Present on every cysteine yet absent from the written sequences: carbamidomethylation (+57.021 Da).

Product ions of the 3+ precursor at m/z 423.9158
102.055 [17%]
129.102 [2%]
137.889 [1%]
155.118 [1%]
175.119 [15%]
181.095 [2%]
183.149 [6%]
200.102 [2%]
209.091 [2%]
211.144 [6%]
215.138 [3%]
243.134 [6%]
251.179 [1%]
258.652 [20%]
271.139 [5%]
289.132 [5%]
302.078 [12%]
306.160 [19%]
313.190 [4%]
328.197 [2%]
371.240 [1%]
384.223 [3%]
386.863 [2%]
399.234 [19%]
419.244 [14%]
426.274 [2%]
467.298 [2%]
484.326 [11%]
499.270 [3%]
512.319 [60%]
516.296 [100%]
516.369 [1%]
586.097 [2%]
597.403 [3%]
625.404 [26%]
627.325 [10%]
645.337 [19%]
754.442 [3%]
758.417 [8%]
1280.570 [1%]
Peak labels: 175.119 y1 +R | 306.160 y2 +M | 419.244 y3 +I | 516.296 y4 +P | 258.652 y4++ | 645.337 y5 +E | 758.417 y6 +L | 328.197 b4 | 399.234 b5 +A | 512.319 b6 +I | 625.404 b7 +L | 754.442 b8 +E | 289.132 y2-NH3 | 499.270 y4-NH3 | 627.325 y5-H2O | 371.240 a5 | 484.326 a6 | 597.403 a7 | 183.149 PI-CO internal | 200.102 AGA internal | 211.144 PI internal | 215.138 LE-CO internal | 243.134 LE internal | 271.139 AGAA internal | 102.055 imm(E)
Putative IDs:
  KAGAAILEPIMR: confident, 99%
Modifications: none
Molecular formula: C56H100N16O15S
Precursor error: -1.5 ppm
Matched intensity: 91%
Cleavages seen: 8 of 11
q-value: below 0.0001
Organism: Liquorilactobacillus hordei
Order taken from the database: K1-A4

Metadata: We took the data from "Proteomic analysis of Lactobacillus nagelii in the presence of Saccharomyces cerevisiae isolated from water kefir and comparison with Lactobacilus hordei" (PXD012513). Label-free proteomics of water kefir lactic acid bacteria (Lactobacillus nagelii and Lactobacillus hordei) grown alone or in co-culture with Saccharomyces cerevisiae, to predict metabolic exchange between bacteria and yeast. Cultures were grown in water kefir medium for 10 h in triplicate; this dataset holds a single-culture L. hordei run. The digestion used trypsin. Peptides were fragmented with HCD and the spectra were recorded on Q Exactive HF.